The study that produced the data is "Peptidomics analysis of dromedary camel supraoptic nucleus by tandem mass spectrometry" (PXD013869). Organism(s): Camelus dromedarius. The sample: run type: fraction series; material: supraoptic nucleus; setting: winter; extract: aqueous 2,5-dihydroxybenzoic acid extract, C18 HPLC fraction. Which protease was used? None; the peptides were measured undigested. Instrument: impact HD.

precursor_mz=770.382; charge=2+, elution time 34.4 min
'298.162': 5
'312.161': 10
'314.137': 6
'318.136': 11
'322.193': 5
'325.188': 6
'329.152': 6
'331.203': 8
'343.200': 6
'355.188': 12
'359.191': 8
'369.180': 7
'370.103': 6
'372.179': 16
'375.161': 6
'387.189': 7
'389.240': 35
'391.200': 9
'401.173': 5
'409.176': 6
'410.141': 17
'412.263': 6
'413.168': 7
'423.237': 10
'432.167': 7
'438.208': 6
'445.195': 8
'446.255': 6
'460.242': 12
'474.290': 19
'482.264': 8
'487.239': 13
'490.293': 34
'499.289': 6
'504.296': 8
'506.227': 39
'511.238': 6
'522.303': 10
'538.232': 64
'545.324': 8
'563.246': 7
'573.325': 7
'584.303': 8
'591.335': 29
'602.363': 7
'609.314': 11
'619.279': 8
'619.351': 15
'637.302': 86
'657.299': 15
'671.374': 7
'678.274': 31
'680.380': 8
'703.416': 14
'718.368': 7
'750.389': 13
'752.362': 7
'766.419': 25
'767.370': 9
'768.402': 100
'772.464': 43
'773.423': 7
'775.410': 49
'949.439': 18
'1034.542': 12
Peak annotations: 506.227 -> b(4), 389.240 -> y(3), 490.293 -> y(4), 678.274 -> b(6), 591.335 -> y(5), 949.439 -> b(9), 460.242 -> internal TTKE, 1034.542 -> y(10), 423.237 -> y(8)-NH3²⁺, 391.200 -> b(3), 387.189 -> internal DGTI, 573.325 -> y(5)-H2O, 563.246 -> b(5)
Proposed peptides: {"FDKDGDGTITTKEL": "99%"}
Modified residues: none
Formula: C66H106N16O26
Calculated monoisotopic mass: 1538.7464 Da
Intensity explained: 25%
Bonds covered: 7 of 13
Residues whose order the peaks leave open: F1-K3, G7-I9, K12-L14